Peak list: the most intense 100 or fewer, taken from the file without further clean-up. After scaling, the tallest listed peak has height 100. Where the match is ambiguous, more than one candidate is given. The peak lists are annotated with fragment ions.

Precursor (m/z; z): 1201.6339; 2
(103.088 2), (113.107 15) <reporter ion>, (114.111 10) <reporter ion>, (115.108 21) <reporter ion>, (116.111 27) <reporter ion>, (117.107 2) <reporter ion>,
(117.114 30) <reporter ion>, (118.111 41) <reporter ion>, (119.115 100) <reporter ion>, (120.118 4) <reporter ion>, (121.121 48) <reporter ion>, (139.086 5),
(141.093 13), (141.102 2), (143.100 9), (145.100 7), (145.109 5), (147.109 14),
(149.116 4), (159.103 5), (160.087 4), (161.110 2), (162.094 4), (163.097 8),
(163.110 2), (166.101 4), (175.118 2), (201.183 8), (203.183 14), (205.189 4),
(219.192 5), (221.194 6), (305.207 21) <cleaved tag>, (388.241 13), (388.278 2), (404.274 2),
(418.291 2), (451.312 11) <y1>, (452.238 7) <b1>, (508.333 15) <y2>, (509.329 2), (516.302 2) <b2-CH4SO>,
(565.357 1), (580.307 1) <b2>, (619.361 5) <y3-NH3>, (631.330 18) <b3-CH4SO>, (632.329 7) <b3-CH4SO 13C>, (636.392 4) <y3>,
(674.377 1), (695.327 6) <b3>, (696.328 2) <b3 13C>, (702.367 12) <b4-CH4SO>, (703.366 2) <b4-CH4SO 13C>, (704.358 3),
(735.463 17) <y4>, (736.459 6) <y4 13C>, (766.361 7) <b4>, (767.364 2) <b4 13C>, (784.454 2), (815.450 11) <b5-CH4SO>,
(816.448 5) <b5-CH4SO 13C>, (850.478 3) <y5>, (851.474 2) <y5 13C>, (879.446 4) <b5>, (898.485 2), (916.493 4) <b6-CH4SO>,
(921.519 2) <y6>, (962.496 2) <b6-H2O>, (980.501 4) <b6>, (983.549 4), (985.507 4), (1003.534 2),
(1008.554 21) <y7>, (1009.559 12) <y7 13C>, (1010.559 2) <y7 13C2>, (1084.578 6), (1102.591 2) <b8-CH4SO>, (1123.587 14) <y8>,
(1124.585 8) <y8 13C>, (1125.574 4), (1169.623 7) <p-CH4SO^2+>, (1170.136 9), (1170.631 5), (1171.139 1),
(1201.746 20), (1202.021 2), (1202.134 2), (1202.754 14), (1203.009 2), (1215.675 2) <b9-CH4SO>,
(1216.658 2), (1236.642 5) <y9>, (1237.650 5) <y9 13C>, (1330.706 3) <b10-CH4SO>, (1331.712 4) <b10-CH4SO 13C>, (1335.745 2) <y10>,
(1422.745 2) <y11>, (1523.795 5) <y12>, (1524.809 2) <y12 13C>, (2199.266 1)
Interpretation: (itraq8)-M(ox)QDAITSVIN(deam)SADVQGK(itraq8)
Estimated confidence: high, 99%
Modified residues: an iTRAQ 8-plex tag on the N-terminus, oxidation on M1, deamidation on N10 and an iTRAQ 8-plex tag on K17; Molecular formula: C87[13C]14H172N26[15N]2O36S; Intensity explained: 71%; Backbone bonds with an ion: 16 of 16; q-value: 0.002; Measured neutral mass: 2401.253 Da

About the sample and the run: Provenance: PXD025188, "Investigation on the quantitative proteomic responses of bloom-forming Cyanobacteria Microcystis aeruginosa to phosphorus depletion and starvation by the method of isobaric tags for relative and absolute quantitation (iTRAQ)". The sample comes from Microcystis aeruginosa. The study asks how phosphorus limitation changes the proteome of the bloom-forming cyanobacterium Microcystis aeruginosa FACHB-905 and its microcystin production. Cultures were grown for 7 days at 5.4, 0.054 or 0 mg/L phosphorus, and biological replicates were combined in one 8-plex iTRAQ experiment. The runs are the 15 SCX fractions of that single labelled mixture. The sample: strain: FACHB-905; material: cells; medium: BG-11 with varied phosphorus; time: 7 days; mixed conditions: phosphorus 5.4 mg/L (2 replicates), 0.054 mg/L (3 replicates), 0 mg/L (3 replicates); fraction: SCX fraction 9. Proteolytic enzyme: trypsin. Instrument: Q Exactive HF; fragmentation: HCD.